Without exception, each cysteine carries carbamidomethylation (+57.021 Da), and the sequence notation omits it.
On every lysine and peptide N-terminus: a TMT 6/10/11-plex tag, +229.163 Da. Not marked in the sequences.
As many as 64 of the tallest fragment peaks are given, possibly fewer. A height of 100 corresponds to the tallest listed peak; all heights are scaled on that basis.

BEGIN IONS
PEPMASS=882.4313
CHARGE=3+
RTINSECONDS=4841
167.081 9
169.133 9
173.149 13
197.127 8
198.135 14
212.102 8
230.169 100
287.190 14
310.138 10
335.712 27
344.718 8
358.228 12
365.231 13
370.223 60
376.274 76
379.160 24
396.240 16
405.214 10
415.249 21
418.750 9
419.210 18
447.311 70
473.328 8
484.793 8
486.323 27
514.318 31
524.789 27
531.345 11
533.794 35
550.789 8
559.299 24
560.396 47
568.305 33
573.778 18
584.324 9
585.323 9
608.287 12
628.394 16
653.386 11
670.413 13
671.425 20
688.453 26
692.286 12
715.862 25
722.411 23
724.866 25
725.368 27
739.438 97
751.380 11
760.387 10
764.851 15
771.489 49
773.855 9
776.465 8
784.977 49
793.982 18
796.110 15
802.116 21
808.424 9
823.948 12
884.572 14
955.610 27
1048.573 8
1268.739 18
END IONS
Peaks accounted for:
  376.274 y1 +K
  447.311 y2 +A
  560.396 y3 +L
  688.453 y4 +Q
  287.190 b1 +G
  358.228 b2 +A
  415.249 b3 +G
  514.318 b4 +V
  670.413 b5 +R
  335.712 b5^2+
  419.210 b6^2+ +S(ph)
  573.778 b9^2+ +PPD
  671.425 y4-17
  771.489 y5-64
  884.572 y6-64
  955.610 y7-64
  1268.739 y10-64
  653.386 b5-17
  739.438 b6-98
  370.223 b6-98^2+
  418.750 b7-98^2+
  1048.573 b9-98
  524.789 b9-98^2+
  608.287 b10-98^2+
  764.851 b13-98^2+
  486.323 a4
  310.138 internal-PPD
  230.169 cleaved tag
Likeliest peptide: GAGVRS(ph)PPDS(ph)PTDALM(ox)QLAK
Probability: 90%
Close rivals: GAGVRS(ph)PPDSPT(ph)DALM(ox)QLAK 10%
Same sequence; the site is what is uncertain.
Modified residues: phosphorylation on S6, phosphorylation on S10 and oxidation on M16
Theoretical neutral mass: 2644.2739 Da
Precursor mass error: -0.7 ppm
Organism: Homo sapiens
Measured neutral mass: 2644.272 Da
Residues whose order the peaks leave open: P7-D9, S10-M16

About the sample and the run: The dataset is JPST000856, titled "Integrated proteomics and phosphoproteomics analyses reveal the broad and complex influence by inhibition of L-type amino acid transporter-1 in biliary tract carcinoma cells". This one is from Homo sapiens. Recorded for this sample: strain: HuCCT1; material: biliary tract cancer cells; extract: IMAC phosphopeptide enrichment. The protease used was trypsin. Instrument | Q Exactive.